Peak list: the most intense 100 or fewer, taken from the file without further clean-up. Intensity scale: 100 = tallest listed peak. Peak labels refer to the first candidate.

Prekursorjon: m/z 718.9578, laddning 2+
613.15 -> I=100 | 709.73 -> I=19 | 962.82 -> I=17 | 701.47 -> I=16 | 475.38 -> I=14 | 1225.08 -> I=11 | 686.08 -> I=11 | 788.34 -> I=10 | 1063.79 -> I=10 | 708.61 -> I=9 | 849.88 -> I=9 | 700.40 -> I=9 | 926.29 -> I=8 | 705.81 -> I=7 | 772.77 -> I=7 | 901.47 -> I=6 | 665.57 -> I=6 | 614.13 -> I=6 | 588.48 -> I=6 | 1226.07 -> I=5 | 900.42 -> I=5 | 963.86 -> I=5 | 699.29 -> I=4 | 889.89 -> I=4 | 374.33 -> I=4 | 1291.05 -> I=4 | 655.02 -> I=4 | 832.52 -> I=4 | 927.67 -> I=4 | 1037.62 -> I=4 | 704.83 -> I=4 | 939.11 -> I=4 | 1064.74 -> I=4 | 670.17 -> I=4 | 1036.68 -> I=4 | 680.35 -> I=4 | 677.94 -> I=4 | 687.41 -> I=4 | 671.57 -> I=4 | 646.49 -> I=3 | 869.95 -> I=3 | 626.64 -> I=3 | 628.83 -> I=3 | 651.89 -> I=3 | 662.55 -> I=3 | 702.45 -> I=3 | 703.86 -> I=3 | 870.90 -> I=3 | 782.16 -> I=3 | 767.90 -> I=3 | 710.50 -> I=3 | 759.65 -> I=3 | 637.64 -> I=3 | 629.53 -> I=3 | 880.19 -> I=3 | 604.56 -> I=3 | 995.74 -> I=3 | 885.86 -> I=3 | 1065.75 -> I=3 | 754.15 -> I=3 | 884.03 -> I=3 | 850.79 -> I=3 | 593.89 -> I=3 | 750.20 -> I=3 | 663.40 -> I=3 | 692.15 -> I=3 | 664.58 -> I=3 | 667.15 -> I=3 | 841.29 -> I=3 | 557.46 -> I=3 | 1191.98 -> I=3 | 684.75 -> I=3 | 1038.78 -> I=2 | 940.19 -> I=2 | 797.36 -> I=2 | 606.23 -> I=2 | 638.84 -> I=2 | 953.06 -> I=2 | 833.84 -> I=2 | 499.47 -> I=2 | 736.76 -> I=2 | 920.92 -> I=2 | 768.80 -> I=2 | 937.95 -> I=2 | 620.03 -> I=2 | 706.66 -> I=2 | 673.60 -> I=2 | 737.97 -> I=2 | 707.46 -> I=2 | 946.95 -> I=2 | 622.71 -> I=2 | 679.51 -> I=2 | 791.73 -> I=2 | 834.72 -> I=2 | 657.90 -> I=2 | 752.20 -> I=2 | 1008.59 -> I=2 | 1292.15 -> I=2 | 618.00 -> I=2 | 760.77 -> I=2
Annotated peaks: 374.33 y(3), 475.38 y(4), 588.48 y(5), 613.15 y(11)++, 665.57 b(6), 701.47 y(6), 702.45 y(6) 13C, 708.61 a(7), 709.73 precursor-H2O++, 849.88 b(8), 850.79 b(8) 13C, 962.82 b(9), 963.86 b(9) 13C, 1063.79 b(10), 1064.74 b(10) 13C, 1191.98 b(11), 1225.08 y(11), 1226.07 y(11) 13C, 1291.05 b(12), 1292.15 b(12) 13C
Proposed peptides:
1. IVPELLAIITQVK [firm, 99%]
Modifications: none | Theoretical neutral mass: 1435.9014 Da | Share of listed intensity explained: 48% | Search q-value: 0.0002 | Observed mass: 1435.901 Da

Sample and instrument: Origin (species): Selaginella moellendorffii. Sample conditions: run type: fraction series; material: green tissue; extract: native protein extract, size exclusion chromatography; fraction: SEC fraction 04. The sample was digested using trypsin. The instrument in this experiment was Orbitrap Fusion Lumos. Fragments were measured at unit resolution, so match them within 0.5 m/z.